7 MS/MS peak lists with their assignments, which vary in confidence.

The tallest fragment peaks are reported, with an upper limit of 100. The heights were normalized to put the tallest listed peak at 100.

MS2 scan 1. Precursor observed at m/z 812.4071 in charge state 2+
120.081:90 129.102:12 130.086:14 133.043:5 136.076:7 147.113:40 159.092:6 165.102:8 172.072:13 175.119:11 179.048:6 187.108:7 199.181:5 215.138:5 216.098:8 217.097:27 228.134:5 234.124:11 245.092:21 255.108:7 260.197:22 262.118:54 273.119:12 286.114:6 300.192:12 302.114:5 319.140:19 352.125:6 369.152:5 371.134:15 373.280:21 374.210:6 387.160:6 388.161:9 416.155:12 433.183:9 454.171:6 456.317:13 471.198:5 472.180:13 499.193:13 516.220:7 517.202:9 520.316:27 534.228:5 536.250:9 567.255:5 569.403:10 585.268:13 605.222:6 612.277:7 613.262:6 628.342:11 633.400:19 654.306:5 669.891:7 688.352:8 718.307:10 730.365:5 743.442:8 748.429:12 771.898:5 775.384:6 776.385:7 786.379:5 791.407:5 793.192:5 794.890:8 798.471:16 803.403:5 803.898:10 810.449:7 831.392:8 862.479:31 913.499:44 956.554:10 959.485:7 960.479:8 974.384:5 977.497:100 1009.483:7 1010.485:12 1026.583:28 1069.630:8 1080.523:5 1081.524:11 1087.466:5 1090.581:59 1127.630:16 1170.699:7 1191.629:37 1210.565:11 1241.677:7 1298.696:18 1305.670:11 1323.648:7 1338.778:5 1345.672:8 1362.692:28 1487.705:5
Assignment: FNGNTLDNDIM(+15.99)LIK
Assignment confidence: 99%
Monoisotopic mass: 1622.7974 Da | Error: +1.4 ppm
Fragment ions: imm(F) = 120.08, y1-H2O = 129.10, y1-NH3 = 130.09, y1 = 147.11, internal-NG = 172.07, internal-TL = 215.14, internal-NT = 216.10, a2 = 234.12, b2-NH3 = 245.09, internal-GNT-H2O = 255.11, y2 = 260.20, b2 = 262.12, internal-GNT = 273.12, internal-NGN = 286.11, b3-NH3 = 302.11, b3 = 319.14, y3 = 373.28, internal-IM(+15.99)L = 374.21, internal-NGNT = 387.16, b4-NH3 = 416.16, b4 = 433.18, y4-CH4SO = 456.32, b5-H2O = 516.22, b5-NH3 = 517.20, y4 = 520.32, b5 = 534.23, y5-CH4SO = 569.40, y5 = 633.40, y13-NH3^2+ = 730.37, y6 = 748.43, y7-CH4SO = 798.47, parent-H2O^2+ = 803.40, parent-NH3^2+ = 803.90, y8-CH4SO = 913.50, y8-H2O = 959.49, y8-NH3 = 960.48, b9-NH3 = 974.38, y8 = 977.50, y9-CH4SO = 1026.58, b10-NH3 = 1087.47, y9 = 1090.58, y10-CH4SO = 1127.63, y10 = 1191.63, y11-CH4SO = 1241.68, y12-CH4SO = 1298.70, y11 = 1305.67, y12-NH3 = 1345.67, y12 = 1362.69

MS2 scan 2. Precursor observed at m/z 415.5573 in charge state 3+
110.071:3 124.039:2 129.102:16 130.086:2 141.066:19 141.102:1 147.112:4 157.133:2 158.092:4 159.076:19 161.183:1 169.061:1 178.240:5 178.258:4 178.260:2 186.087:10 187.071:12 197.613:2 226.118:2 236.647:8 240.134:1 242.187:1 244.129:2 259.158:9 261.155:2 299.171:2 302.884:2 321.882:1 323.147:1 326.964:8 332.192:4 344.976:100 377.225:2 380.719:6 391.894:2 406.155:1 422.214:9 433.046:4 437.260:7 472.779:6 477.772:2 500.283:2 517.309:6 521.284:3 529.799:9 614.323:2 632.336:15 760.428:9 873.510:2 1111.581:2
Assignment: GENALKDAK(+57.02)NK
Assignment confidence: 75%
Alternative assignments: other (25%)
Fragment ions: y1-H2O = 129.10, y1-NH3 = 130.09, y1 = 147.11, a2 = 159.08, b2-H2O = 169.06, b2 = 187.07, y2-NH3 = 244.13, y4^2+ = 259.16, y2 = 261.16, internal-NAL = 299.17, y6^2+ = 380.72, y7^2+ = 437.26, y8^2+ = 472.78, y4-NH3 = 500.28, y4 = 517.31, y9-NH3^2+ = 521.28, y9^2+ = 529.80, y5-H2O = 614.32, y5 = 632.34, y6 = 760.43, y7 = 873.51

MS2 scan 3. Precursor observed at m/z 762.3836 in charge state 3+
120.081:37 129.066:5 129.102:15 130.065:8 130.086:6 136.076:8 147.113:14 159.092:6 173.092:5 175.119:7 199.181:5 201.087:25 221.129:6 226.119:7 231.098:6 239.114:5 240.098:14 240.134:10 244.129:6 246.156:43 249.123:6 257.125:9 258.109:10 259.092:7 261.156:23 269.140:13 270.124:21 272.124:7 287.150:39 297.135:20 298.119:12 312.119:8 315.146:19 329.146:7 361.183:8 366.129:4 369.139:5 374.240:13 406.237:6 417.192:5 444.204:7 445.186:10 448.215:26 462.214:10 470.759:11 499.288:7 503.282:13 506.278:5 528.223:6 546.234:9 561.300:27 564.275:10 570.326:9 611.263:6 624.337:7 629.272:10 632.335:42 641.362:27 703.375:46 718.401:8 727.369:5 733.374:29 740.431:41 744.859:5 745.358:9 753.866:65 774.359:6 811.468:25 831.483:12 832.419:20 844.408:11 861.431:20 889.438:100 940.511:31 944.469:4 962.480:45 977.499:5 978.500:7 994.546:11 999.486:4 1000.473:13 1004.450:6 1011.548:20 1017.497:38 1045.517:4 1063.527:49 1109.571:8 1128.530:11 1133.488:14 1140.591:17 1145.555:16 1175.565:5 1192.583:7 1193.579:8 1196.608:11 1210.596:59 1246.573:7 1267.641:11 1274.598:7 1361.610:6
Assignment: AK(+57.02)LEAAVAEAEQQGEAALSDAR
Assignment confidence: 80%
Alternative assignments: (+57.02)-AKLEAAVAEAEQQGEAALSDAR (5%); other (15%)
Fragment ions under the best match: b2-H2O^2+ = 120.08, internal-EA-CO = 173.09, y1 = 175.12, internal-EA = 201.09, internal-EQ-H2O = 240.10, b2-NH3 = 240.13, y2 = 246.16, internal-QQ = 257.13, internal-EQ = 258.11, internal-EAA = 272.12, internal-AEQ = 329.15, y3 = 361.18, b8^2+ = 406.24, y4 = 448.22, b9^2+ = 470.76, b4 = 499.29, b10^2+ = 506.28, y5 = 561.30, y11-H2O^2+ = 564.28, b5 = 570.33, b6-NH3 = 624.34, y6 = 632.34, b6 = 641.36, y7 = 703.38, b14^2+ = 727.37, b7 = 740.43, b8 = 811.47, y8 = 832.42, y9 = 889.44, b9 = 940.51, y10-H2O = 999.49, y10-NH3 = 1000.47, b10 = 1011.55, y10 = 1017.50, y11-NH3 = 1128.53, b11 = 1140.59, y11 = 1145.56, y12 = 1274.60

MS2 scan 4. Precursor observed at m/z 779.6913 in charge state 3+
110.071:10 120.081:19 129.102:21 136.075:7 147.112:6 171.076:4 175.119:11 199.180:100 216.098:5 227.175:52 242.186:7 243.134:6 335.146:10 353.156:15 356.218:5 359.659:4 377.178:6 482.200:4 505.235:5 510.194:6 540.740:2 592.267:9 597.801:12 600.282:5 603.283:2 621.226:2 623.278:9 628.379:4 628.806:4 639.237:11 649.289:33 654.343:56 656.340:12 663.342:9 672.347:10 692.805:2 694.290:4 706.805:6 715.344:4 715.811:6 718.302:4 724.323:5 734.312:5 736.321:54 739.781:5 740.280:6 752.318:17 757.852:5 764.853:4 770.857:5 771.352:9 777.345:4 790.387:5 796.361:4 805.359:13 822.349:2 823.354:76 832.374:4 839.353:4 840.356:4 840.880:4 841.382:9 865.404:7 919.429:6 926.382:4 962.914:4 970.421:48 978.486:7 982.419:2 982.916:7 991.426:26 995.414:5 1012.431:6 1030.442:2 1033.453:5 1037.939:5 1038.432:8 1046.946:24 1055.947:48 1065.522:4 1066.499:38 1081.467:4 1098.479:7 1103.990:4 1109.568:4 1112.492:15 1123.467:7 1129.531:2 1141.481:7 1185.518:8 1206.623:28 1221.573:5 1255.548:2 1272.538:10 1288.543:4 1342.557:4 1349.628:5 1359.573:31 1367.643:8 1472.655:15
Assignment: LLEGEDAHLSSSQFSSGSQS(+27.99)SR
Assignment confidence: 45%
Alternative assignments: LLEGEDAHLSSSQFSSGSQSS(+27.99)R (45%)
Fragment ions under the best match: imm(H) = 110.07, imm(F) = 120.08, y1 = 175.12, a2 = 199.18, internal-SQ = 216.10, b2 = 227.18, internal-LE = 243.13, b3 = 356.22, y7-H2O^2+ = 359.66, y3 = 377.18, y4 = 505.24, y10-H2O^2+ = 540.74, y5 = 592.27, y6 = 649.29, y7 = 736.32, b14^2+ = 757.85, y15-H2O^2+ = 796.36, y15^2+ = 805.36, y8 = 823.35, y16-NH3^2+ = 832.37, y16^2+ = 840.88, b8 = 865.40, y18^2+ = 962.91, y9 = 970.42, b9 = 978.49, y19-H2O^2+ = 982.42, y19-NH3^2+ = 982.92, y19^2+ = 991.43, y20-H2O^2+ = 1046.95, y20^2+ = 1055.95, b10 = 1065.52, y10 = 1098.48, y21^2+ = 1112.49, y11 = 1185.52, b12-H2O = 1221.57, y12 = 1272.54, y13-NH3 = 1342.56, b13-H2O = 1349.63, y13 = 1359.57, b13 = 1367.64, y14 = 1472.66

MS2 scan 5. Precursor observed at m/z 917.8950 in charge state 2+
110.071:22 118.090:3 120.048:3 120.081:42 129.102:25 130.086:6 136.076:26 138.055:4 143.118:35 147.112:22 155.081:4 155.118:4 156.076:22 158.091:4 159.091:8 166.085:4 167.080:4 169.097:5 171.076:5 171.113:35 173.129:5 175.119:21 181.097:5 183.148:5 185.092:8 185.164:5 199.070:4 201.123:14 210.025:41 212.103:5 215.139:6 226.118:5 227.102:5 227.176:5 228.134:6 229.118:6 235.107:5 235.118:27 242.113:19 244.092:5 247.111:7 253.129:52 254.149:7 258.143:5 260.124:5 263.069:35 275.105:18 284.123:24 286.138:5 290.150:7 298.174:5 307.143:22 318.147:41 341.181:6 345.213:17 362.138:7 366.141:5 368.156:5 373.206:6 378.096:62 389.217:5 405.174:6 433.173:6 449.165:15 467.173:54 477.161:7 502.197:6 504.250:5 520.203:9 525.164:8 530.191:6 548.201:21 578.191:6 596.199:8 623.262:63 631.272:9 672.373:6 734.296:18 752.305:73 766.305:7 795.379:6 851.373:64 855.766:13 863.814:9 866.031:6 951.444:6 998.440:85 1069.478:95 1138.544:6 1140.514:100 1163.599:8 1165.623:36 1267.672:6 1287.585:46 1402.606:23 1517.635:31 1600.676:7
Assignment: AVM(+15.99)DDFAAFVEK(+27.99)C(+57.02)C(+57.02)K
Assignment confidence: 90%
Monoisotopic mass: 1833.7736 Da | Error: +1.0 ppm
Fragment ions: imm(F) = 120.08, y1-H2O = 129.10, y1-NH3 = 130.09, a2 = 143.12, y1 = 147.11, b2 = 171.11, internal-VE-CO = 201.12, internal-VE = 229.12, internal-VM(+15.99) = 247.11, b3-CH4SO = 254.15, internal-EK(+27.99)-CO = 258.14, internal-M(+15.99)D = 263.07, internal-EK(+27.99) = 286.14, a3 = 290.15, y2 = 307.14, b3 = 318.15, internal-VM(+15.99)D = 362.14, internal-M(+15.99)DD = 378.10, internal-AAFV = 389.22, internal-DFAA = 405.17, b4 = 433.17, y3-H2O = 449.17, y3 = 467.17, internal-VM(+15.99)DD = 477.16, a5 = 520.20, internal-M(+15.99)DDF = 525.16, b5-H2O = 530.19, b5 = 548.20, y4 = 623.26, b6-CH4SO = 631.27, y5-H2O = 734.30, y5 = 752.31, b7 = 766.31, y6 = 851.37, y7 = 998.44, y8 = 1069.48, y9 = 1140.51, y10 = 1287.59, y11 = 1402.61, y12 = 1517.64, y13-CH4SO = 1600.68

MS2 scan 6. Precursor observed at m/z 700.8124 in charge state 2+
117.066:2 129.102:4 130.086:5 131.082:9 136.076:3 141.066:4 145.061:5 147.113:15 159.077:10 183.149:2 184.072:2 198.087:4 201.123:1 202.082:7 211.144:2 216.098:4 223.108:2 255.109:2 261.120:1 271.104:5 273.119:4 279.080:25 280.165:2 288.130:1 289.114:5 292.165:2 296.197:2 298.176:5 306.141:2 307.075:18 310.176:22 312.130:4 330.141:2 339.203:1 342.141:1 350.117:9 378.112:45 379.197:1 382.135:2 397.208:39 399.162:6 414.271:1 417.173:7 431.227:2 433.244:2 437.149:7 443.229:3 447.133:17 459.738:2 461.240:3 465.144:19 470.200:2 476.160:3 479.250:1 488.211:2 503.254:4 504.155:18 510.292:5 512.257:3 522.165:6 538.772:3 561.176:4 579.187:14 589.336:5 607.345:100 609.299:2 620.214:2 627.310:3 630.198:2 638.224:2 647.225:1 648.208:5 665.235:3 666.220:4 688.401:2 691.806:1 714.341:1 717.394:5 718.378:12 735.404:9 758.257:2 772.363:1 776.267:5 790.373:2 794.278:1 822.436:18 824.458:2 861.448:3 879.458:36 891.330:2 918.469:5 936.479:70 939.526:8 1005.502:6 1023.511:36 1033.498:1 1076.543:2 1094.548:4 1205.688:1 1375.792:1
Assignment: C(+39.99)YASGGSQPLSYK
Assignment confidence: 75%
Alternative assignments: other (25%)
Fragment ions: internal-SG-CO = 117.07, y1-H2O = 129.10, y1-NH3 = 130.09, internal-AS-CO = 131.08, imm(Y) = 136.08, internal-AS-H2O = 141.07, internal-SG = 145.06, y1 = 147.11, internal-AS = 159.08, internal-PL-CO = 183.15, internal-SGG-H2O = 184.07, internal-SQ-H2O = 198.09, internal-LS = 201.12, internal-SGG = 202.08, internal-PL = 211.14, internal-SQ = 216.10, internal-GSQ-H2O = 255.11, internal-GSQ = 273.12, a2 = 279.08, internal-PLS-H2O = 280.17, internal-SGGS = 289.11, y2-H2O = 292.17, internal-PLS = 298.18, b2 = 307.08, y2 = 310.18, internal-GGSQ = 330.14, internal-QPL = 339.20, a3 = 350.12, b3 = 378.11, y3-H2O = 379.20, y3 = 397.21, y8-H2O^2+ = 431.23, a4 = 437.15, b4-H2O = 447.13, y9-H2O^2+ = 459.74, internal-PLSY = 461.24, b4 = 465.14, y10-H2O^2+ = 503.25, b5-H2O = 504.16, y4 = 510.29, y10^2+ = 512.26, b5 = 522.17, y11-H2O^2+ = 538.77, b6-H2O = 561.18, b6 = 579.19, y5-H2O = 589.34, y5 = 607.35, a7 = 638.22, b7-H2O = 648.21, b7 = 666.22, parent-H2O^2+ = 691.81, y6-H2O = 717.39, y6-NH3 = 718.38, y6 = 735.40, b8-H2O = 776.27, b8 = 794.28, y7 = 822.44, y8-H2O = 861.45, y8 = 879.46, b9 = 891.33, y9-H2O = 918.47, y9 = 936.48, y10-H2O = 1005.50, y10 = 1023.51, y11-H2O = 1076.54, y11 = 1094.55

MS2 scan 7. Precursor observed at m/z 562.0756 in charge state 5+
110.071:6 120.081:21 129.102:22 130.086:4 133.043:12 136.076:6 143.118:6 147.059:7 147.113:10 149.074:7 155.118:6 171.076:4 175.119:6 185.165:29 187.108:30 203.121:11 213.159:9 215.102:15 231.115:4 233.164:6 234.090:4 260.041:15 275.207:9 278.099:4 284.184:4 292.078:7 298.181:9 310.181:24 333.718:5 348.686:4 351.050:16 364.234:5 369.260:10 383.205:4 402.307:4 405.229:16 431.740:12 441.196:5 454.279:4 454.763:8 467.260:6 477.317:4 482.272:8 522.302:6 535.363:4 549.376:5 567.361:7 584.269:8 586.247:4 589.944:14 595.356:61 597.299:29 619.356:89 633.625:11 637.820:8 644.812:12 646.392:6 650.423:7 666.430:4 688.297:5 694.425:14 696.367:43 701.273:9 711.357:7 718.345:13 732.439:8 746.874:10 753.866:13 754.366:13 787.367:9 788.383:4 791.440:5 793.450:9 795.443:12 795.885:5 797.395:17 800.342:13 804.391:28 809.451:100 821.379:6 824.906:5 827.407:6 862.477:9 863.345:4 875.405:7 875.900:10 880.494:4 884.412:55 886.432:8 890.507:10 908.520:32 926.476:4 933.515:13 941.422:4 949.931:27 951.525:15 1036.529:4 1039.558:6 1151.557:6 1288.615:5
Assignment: LVRPEVDVMC(+57.02)TAFHDNEET(+27.99)FLKK
Assignment confidence: 90%
Monoisotopic mass: 2805.3466 Da | Error: -1.8 ppm
Fragment ions: imm(H) = 110.07, imm(F) = 120.08, y1-H2O = 129.10, y1-NH3 = 130.09, imm(C(cam)) = 133.04, y1 = 147.11, a2 = 185.17, internal-VD-CO = 187.11, internal-VM-CO = 203.12, b2 = 213.16, internal-VD = 215.10, internal-VM = 231.12, y2 = 275.21, internal-MC(+57.02) = 292.08, b5^2+ = 298.18, b3 = 369.26, internal-RPE = 383.21, b7^2+ = 405.23, internal-PEVD = 441.20, b8^2+ = 454.76, internal-VRPE = 482.27, y4 = 535.36, a5 = 567.36, y14^3+ = 589.94, b5 = 595.36, y15^3+ = 633.63, y10^2+ = 644.81, y5-H2O = 646.39, a6 = 666.43, b6 = 694.43, y11^2+ = 718.35, y12^2+ = 753.87, y12^2+ isotope = 754.37, b7-H2O = 791.44, y6 = 793.45, y13^2+ = 804.39, b7 = 809.45, y14-H2O^2+ = 875.41, y14-H2O^2+ isotope = 875.90, y14^2+ = 884.41, b8-H2O = 890.51, b8 = 908.52, y15^2+ = 949.93, y8 = 1036.53, b9 = 1039.56, y9 = 1151.56, y10 = 1288.62

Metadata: The analysed material came from Homo sapiens. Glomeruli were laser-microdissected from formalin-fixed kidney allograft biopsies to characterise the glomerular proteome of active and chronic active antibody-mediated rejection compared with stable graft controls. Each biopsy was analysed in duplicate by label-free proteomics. For digestion, trypsin was used. Analysis was carried out on Orbitrap Fusion Lumos.